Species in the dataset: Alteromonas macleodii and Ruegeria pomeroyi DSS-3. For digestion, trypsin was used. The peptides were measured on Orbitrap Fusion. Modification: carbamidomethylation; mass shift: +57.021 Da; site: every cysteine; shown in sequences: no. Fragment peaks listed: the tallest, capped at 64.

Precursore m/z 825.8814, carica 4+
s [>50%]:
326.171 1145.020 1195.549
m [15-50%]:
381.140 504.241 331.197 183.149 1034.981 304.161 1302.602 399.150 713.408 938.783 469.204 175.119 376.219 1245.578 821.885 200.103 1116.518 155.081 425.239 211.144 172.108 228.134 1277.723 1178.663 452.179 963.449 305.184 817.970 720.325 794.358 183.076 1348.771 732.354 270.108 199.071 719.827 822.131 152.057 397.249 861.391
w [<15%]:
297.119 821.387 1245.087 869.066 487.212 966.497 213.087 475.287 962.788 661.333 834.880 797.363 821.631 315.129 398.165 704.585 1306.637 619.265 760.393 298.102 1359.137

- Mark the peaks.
  a2 at 172.11, y1 at 175.12, b2-17 at 183.08, int. PL-28 at 183.15, b2 at 200.10, int. PL at 211.14, b3-18 at 297.12, b3-17 at 298.10, y2 at 304.16, b3 at 315.13, int. PLD at 326.17, b4-18 at 398.17, b4-17 at 399.15, int. PLDV at 425.24, b5-18 at 469.20, b5 at 487.21, y4 at 504.24, y5 at 619.27, y6 at 732.35, b8-18 at 794.36, y21(3+) at 797.36, precursor-18(4+) at 821.39, precursor-17(4+) at 821.63, precursor-17(4+) M+1 at 821.89, precursor-17(4+) M+2 at 822.13, y14(2+) at 834.88, y7 at 861.39, y25(3+) at 938.78, y18(2+) at 1034.98, y19(2+) at 1116.52, y20(2+) at 1145.02, y21(2+) at 1195.55, y22(2+) at 1245.09, y22(2+) M+1 at 1245.58, y23(2+) at 1302.60, y24(2+) at 1359.14

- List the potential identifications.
  #1 QADTAPLDVTGYGTLEEREAQGHEIDAEER [fairly confident]

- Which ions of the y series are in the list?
  y1, y2, y4, y5, y6, y7, y14, y18, y19, y20, y21, y22, y23, y24 and y25.

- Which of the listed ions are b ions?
  b2, b3 and b5.

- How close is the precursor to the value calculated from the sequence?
  By calculation the m/z is 825.8867, which means an error of -6.5 ppm.

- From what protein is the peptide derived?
  Type II secretory pathway, component PulF (SPO3336, Q5LN76, Ruegeria pomeroyi), residues 57 to 86.